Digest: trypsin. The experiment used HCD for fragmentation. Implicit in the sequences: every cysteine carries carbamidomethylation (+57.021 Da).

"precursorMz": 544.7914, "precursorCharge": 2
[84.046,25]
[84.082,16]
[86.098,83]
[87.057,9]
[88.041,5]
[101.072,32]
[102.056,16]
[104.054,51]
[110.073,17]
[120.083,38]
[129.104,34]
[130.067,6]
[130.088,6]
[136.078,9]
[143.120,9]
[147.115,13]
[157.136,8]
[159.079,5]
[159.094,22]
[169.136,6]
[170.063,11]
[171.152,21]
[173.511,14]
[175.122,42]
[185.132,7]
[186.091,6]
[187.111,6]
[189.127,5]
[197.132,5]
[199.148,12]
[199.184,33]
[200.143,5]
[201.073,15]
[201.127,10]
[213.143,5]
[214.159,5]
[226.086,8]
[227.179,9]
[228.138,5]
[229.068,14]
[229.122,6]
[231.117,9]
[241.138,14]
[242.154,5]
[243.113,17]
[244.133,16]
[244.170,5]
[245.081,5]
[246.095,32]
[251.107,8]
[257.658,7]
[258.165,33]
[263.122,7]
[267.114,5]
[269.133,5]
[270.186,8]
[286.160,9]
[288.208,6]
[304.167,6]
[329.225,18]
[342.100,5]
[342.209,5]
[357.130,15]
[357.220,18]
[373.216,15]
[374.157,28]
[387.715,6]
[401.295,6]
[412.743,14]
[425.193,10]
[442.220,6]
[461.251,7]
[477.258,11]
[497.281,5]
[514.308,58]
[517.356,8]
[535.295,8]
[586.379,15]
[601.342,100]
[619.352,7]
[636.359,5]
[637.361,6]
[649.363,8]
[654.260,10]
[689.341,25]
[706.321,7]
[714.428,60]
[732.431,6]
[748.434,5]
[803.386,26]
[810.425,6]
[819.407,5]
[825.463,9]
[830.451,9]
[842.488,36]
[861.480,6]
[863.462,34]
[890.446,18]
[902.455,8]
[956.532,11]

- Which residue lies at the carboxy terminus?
  It is lysine (K).

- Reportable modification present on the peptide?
  No.

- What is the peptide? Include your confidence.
  VVALMSDPEK
Match confidence: 95%

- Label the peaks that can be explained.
  86.10 [immonium L/I]; 104.05 [immonium M]; 129.10 [y1-H2O]; 84.05 [immonium E-H2O]; 171.15 [a2]; 890.45 [y8]; 84.08 [immonium K-NH3]; 102.06 [immonium E]; 373.22 [y3]; 147.12 [y1]; 199.15 [b2]; 270.19 [b3]; 706.32 [y6]; 130.09 [y1-NH3]; 88.04 [immonium D]; 819.41 [y7]

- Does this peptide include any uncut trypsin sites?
  It has none.